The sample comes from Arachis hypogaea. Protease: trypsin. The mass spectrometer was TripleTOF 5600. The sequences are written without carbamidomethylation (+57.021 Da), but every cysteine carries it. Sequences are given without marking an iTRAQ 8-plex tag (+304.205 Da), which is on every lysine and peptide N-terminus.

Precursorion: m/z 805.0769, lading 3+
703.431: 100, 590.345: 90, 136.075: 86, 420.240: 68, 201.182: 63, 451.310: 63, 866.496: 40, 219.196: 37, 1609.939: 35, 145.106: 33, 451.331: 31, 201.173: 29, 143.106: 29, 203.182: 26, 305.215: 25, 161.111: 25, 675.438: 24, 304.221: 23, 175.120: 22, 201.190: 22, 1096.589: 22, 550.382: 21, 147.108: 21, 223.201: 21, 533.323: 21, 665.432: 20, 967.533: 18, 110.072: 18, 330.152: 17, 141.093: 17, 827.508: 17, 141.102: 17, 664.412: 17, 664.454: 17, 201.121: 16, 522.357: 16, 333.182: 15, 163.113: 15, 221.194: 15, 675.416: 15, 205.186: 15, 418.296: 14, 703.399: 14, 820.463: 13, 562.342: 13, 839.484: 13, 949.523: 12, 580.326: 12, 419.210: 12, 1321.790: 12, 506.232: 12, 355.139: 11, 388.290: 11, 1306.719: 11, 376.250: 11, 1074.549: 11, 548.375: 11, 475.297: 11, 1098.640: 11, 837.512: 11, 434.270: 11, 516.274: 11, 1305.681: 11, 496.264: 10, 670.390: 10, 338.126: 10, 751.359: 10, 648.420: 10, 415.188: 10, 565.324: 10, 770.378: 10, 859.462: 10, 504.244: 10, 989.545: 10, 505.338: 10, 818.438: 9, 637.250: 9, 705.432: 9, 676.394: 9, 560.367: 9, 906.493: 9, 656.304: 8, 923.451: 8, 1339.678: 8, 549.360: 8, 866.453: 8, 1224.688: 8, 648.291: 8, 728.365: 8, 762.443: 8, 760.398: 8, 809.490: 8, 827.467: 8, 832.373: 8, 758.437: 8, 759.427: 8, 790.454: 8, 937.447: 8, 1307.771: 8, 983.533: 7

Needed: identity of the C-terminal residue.
Lysine, symbol K.

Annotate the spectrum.
y1 +K at 451.31 | y2 +V at 550.38 | y4 +YN at 827.51 | y6 +SC at 1074.55 | b1 +D at 420.24 | b2 +L at 533.32 | b3 +G at 590.35 | b4 +I at 703.43 | b5 +Y at 866.50 | b6 +T at 967.53 | b7 +E at 1096.59 | b9 +QD at 1339.68 | b6-H2O at 949.52 | a2 at 505.34 | a3 at 562.34 | a4 at 675.44 | Imm-Y at 136.08 | cleaved tag at 305.22

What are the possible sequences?
DLGIYTEQDSCYNVK
Reliability: 0.99

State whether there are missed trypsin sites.
None present.